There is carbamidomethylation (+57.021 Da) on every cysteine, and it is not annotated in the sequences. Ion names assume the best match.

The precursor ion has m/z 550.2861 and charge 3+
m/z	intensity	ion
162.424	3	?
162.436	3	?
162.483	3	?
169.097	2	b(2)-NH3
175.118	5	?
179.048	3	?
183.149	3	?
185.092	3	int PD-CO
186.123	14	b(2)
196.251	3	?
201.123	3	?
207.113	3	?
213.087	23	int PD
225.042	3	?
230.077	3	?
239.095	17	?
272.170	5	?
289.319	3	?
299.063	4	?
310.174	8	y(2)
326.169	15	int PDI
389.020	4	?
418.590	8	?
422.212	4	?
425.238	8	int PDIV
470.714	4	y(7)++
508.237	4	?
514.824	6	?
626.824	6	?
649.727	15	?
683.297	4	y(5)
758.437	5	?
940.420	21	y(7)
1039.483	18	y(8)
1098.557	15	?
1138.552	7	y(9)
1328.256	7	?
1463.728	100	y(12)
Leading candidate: GKPDIVVKEDEEYK (0.90)
Mods: none | Theoretical neutral mass: 1647.8356 Da | Precursor mass error: +0.5 ppm | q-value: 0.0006 | Source protein: acetyl-CoA C-acetyltransferase (LOC113054509, A0A6P6KUA3) | Residues: 244-257

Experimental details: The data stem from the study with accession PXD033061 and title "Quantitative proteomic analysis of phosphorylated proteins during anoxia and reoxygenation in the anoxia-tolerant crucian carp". Species: Carassius carassius. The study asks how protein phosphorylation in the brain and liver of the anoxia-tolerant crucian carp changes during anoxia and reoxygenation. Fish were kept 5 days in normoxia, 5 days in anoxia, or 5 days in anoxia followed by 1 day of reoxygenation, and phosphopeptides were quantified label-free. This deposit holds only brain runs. Experimental condition: material: brain; extract: phosphopeptides (TiO2 enrichment). Enzyme: trypsin. Acquisition was done on Q Exactive.